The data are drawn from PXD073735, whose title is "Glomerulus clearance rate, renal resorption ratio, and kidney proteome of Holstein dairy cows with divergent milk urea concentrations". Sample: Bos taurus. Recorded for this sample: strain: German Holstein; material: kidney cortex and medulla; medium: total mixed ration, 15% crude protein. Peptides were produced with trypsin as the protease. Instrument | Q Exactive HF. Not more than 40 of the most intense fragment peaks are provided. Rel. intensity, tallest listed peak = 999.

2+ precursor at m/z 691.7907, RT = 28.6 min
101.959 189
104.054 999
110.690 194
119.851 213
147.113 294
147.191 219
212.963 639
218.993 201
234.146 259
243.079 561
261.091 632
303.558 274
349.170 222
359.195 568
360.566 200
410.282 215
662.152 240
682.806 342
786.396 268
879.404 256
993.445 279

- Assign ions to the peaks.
  imm(M) at 104.054; y1 at 147.113; y2 at 234.146; b2-H2O at 243.079; b2 at 261.091; y3 at 349.170; y8 at 879.404; y9 at 993.445

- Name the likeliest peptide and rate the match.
  - (ac)-SMENTENSVDSK, probability 99%

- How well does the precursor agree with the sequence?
  theoretical_mz=691.7906; error=+0.1 ppm.

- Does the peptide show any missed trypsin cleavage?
  No, none.

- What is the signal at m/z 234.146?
  The identity of the m/z 234.146 peak is y2: the last 2 residues (SK), charge 1+.